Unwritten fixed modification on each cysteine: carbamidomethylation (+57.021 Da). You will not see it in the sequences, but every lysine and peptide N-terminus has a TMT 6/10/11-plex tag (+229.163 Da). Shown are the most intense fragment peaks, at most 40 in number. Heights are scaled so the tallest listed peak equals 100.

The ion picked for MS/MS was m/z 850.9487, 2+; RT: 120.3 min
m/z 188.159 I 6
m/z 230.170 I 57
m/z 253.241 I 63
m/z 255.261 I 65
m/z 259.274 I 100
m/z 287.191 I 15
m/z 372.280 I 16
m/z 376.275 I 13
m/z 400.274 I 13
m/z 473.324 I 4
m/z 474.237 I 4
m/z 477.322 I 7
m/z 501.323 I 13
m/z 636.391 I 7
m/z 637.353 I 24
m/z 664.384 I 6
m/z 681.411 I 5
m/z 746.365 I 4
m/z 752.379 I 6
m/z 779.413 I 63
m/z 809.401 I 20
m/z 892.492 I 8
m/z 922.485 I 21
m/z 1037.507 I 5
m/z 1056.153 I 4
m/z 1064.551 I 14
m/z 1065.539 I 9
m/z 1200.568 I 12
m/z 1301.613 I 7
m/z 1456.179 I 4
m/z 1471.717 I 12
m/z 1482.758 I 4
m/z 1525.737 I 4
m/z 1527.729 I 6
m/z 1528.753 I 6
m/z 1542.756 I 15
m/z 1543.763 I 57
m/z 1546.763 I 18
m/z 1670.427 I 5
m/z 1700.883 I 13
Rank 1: GLTYDLGDCTK
Probability correct: 0.99
Mods: only the fixed ones | Molecular formula: C68[13C]8H123N15[15N]2O24S | Error: -1.7 ppm | Intensity explained: 47% | Backbone bonds with an ion: 10 of 10 | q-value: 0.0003 | Species: Mytilus galloprovincialis | Measured neutral mass: 1699.883 Da | Residues the ladder does not order: none
Matched peaks: y1 at 376.28; y2 at 477.32; y3 at 637.35; y4 at 752.38; y5 at 809.40; y6 at 922.49; y7 at 1037.51; y8 at 1200.57; y9 at 1301.61; b1 at 287.19; b2 at 400.27; b3 at 501.32; b4 at 664.38; b5 at 779.41; b6 at 892.49; b8 at 1064.55; a2 at 372.28; a3 at 473.32; a4 at 636.39; precursor at 1700.88; tag ion at 230.17

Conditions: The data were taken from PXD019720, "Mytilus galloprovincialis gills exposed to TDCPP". The origin of the sample is Mytilus galloprovincialis. The sample: run type: fraction series; material: gills; mixed conditions: control, solvent control (acetone) and TDCPP 10 µg/L at 7 and 28 days; extract: high pH reversed-phase peptide fraction; fraction: fraction 4. Enzyme: trypsin. Mass spectrometer used: LTQ Orbitrap Elite.